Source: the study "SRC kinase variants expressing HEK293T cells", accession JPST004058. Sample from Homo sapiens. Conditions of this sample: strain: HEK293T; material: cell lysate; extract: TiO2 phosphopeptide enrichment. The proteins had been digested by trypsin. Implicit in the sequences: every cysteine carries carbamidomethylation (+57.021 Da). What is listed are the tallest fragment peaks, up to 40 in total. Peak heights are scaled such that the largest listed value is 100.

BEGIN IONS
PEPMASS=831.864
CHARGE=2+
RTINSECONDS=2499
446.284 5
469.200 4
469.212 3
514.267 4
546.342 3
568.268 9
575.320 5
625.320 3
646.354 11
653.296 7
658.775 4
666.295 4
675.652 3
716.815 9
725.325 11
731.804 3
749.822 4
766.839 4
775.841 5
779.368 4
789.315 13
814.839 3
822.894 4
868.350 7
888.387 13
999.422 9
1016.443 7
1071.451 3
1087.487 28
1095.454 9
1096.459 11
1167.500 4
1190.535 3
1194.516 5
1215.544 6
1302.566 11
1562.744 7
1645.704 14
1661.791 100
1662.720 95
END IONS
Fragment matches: {"469.200": "b_4", "568.268": "b_5", "653.296": "y_10-17(2+)", "779.368": "b_7-17", "1095.454": "y_8", "1096.459": "y_8 iso1", "1194.516": "y_9", "1662.720": "parent"}
Shortlist: {"NPEQVDLY[Phospho]QFMAK": "low"}